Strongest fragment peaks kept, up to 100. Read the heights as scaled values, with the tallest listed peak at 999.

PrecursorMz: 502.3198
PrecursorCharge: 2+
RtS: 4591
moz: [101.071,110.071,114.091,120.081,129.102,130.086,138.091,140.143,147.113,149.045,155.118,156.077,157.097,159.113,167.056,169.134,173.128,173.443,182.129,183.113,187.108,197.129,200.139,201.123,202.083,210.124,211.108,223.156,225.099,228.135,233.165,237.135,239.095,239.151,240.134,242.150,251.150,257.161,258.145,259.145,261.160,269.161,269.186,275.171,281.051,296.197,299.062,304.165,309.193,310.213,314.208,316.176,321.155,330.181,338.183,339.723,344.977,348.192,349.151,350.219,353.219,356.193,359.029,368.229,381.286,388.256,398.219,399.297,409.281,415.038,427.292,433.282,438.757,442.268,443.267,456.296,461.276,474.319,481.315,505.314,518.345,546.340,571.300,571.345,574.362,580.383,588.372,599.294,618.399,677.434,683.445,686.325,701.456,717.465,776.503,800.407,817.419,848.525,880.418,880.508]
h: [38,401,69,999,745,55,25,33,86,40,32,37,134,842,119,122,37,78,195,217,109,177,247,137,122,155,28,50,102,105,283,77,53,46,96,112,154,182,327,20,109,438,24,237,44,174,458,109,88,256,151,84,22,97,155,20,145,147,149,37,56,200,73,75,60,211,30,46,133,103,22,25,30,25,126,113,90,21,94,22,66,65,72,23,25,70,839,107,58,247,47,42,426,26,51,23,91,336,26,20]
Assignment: QVVPVLVHL
Reliability: confident
Backbone bonds with an ion: 6 of 8 | Protein: Exosome RNA helicase MTR4 (MTREX, P42285) | Protein positions: 727-735 | Taxon: Homo sapiens | Measured neutral mass: 1002.625 Da
Annotated peaks: 269.161: y2, 368.229: y3, 481.315: y4, 580.383: y5, 677.434: y6, 776.503: y7, 228.135: b2, 114.091: y1-H2O, 251.150: y2-H2O, 350.219: y3-H2O, 210.124: b2-H2O, 211.108: b2-NH3, 309.193: b3-H2O, 505.314: b5-H2O, 618.399: b6-H2O, 717.465: b7-H2O, 101.071: a1, 200.139: a2, 110.071: imm H

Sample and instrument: Source organism: Homo sapiens. No digest: the peptides were measured without adding a protease. Data were collected on Orbitrap Fusion.